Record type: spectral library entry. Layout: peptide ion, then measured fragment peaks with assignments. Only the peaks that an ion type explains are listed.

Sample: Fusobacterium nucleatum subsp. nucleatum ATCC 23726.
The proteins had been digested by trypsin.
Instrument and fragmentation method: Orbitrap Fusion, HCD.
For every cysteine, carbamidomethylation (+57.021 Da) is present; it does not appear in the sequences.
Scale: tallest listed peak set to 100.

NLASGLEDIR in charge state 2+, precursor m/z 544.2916
143.118 9 internal GL-CO
158.093 4 y1-NH3
171.113 12 internal GL
175.119 22 y1
200.140 100 a2
201.124 5 internal DI-CO
211.108 11 b2-NH3
215.140 11 internal LE-CO
228.135 42 b2
229.119 4 internal DI
240.135 13 internal SGL-H2O
243.135 4 internal LE
258.146 5 internal SGL
271.177 5 a3
282.146 8 b3-NH3
288.204 95 y2
299.172 17 b3
403.231 7 y3
532.274 7 y4
645.359 4 y5
702.380 20 y6
789.412 58 y7
842.439 6 y8-H2O
860.449 82 y8
Match probability: 0.99

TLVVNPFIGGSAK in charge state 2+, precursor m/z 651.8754
120.081 29 immonium F
129.102 12 y1-H2O
130.086 5 y1-NH3
143.118 9 internal IG-CO
147.113 11 y1
171.113 12 internal IG
171.149 11 internal VV-CO
187.144 91 a2
197.129 5 b2-H2O
199.144 8 internal VV
200.140 5 y2-H2O
201.124 6 y2-NH3
212.103 5 internal NP
214.119 5 internal VN
215.139 100 b2
217.134 7 internal PF-CO
228.135 10 internal IGG
245.129 11 internal PF
311.172 5 internal VNP
313.188 5 internal VVN
314.208 27 b3
358.213 6 internal PFI
359.172 11 internal NPF
362.204 7 y4
388.720 6 y8^2
419.226 34 y5
472.256 6 internal NPFI
532.310 21 y6
679.378 8 y7
758.419 5 y8-H2O
776.431 63 y8
890.473 24 y9
989.541 20 y10
1088.610 11 y11
Match probability: 0.99

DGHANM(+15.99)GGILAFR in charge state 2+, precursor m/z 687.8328
120.081 17 immonium F
158.092 9 y1-NH3
175.119 97 y1
282.120 13 a3
292.105 26 b3-H2O
310.115 100 b3
322.188 12 y2
353.158 10 a4
381.153 30 b4
393.225 16 y3
495.195 13 b5
506.310 15 y4
569.810 16 y11-CH4SO^2
601.809 12 y11^2
655.835 22 p-CH4SO^2
676.415 10 y6
733.437 47 y7
816.474 29 y8-CH4SO
930.517 83 y9-CH4SO
994.516 21 y9
1001.554 87 y10-CH4SO
1065.552 20 y10
Match probability: 0.99

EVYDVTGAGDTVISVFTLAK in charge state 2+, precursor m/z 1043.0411
185.129 10 internal LA
187.108 12 internal SV
197.129 13 internal TL-H2O
201.124 98 a2
211.108 16 b2-H2O
215.139 15 internal TL
218.150 20 y2
229.119 69 b2
251.103 12 internal YD-CO
279.098 100 internal YD
298.140 15 internal DVT-H2O
316.150 16 internal DVT
331.234 13 y3
373.173 10 internal DVTG
374.171 23 b3-H2O
378.166 37 internal VYD
392.182 10 b3
432.282 25 y4
479.214 19 a4
489.198 49 b4-H2O
507.209 57 b4
579.350 52 y5
678.418 18 y6
689.313 11 b6-H2O
765.450 45 y7
878.534 26 y8
977.599 9 y9
1078.649 14 y10
1250.695 39 y12
1321.732 10 y13
1378.752 35 y14
1479.797 36 y15
Match probability: 0.99

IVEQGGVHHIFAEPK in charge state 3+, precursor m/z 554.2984
147.113 19 y1
185.165 76 a2
201.124 6 internal VE-CO
213.160 21 b2
226.155 20 y2-H2O
229.119 5 internal VE
244.166 100 y2
251.151 5 internal HI
275.125 8 internal HH
355.198 15 y3-H2O
444.246 5 y4
489.762 8 y8^2
591.315 12 y5
596.319 9 y11^2
651.836 10 y12-NH3^2
704.400 10 y6
715.864 9 y13-H2O^2
724.869 7 y13^2
725.371 7 y13^2+i
774.405 5 y14^2
841.456 12 y7
978.516 10 y8
1191.626 6 y11
Match probability: 0.99

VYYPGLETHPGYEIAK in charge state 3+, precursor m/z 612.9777
147.113 23 y1
155.082 20 internal PG
200.140 8 y2-H2O
218.150 19 y2
235.144 100 a2
263.139 48 b2
268.166 12 internal PGL
318.146 10 internal YPG
331.234 9 y3
389.212 7 y7^2
397.209 15 internal PGLE
447.188 19 internal PGYE
471.247 5 y13^3
498.256 5 internal PGLET
560.273 11 internal PGYEI
631.310 6 internal PGYEIA
635.316 24 internal PGLETH
657.838 9 y12^2
680.364 7 y6
706.366 24 y13^2
777.416 68 y7
896.469 5 y8-H2O
914.474 10 y8
1015.522 13 y9
1144.565 7 y10
1314.672 7 y12
Match probability: 0.99